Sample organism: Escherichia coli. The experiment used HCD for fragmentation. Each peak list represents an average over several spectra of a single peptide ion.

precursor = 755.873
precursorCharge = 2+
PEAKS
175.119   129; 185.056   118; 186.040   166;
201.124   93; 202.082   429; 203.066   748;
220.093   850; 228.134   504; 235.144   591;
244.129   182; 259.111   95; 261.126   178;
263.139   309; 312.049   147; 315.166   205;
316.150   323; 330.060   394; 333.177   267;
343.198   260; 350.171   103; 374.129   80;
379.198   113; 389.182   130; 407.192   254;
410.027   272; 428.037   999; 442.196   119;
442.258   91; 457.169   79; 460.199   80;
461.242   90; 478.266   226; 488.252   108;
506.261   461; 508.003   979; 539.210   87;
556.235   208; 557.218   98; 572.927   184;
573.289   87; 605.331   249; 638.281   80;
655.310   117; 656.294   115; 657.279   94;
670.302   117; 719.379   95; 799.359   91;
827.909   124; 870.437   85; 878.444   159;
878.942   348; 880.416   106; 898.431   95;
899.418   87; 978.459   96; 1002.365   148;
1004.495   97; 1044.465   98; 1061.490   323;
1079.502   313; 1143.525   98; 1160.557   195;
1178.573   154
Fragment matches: y2+ (220.093), y2-NH3+ (203.066), a2+ (235.144), internal-LN (228.134), b5+ (506.261), y2-H2O+ (202.082), b11-H2O+ (1061.490), y3-NH3+ (316.150), b11+ (1079.502), b2+ (263.139), y3+ (333.177), internal-SGVV (343.198), b4+ (407.192), b6+ (605.331), a5+ (478.266), y3-H2O+ (315.166), b12-H2O+ (1160.557), internal-SGV (244.129), b12+ (1178.573), b4-H2O+ (389.182), a4+ (379.198), b5-H2O+ (488.252), b3+ (350.171), b10+ (978.459), b7+ (719.379), internal-TV (201.124), internal-NSGD (374.129)
Putative IDs: {"VYSGVVNSGDTVLNS": "confident, 99%"}
Modified residues: none | Chemical formula: C64H103N17O25 | Monoisotopic mass: 1509.7311 Da | Matched intensity: 53% | Bond coverage: 10 of 14 | Protein match: Elongation factor G (fusA, P0A6M8) | Protein's organism: Escherichia coli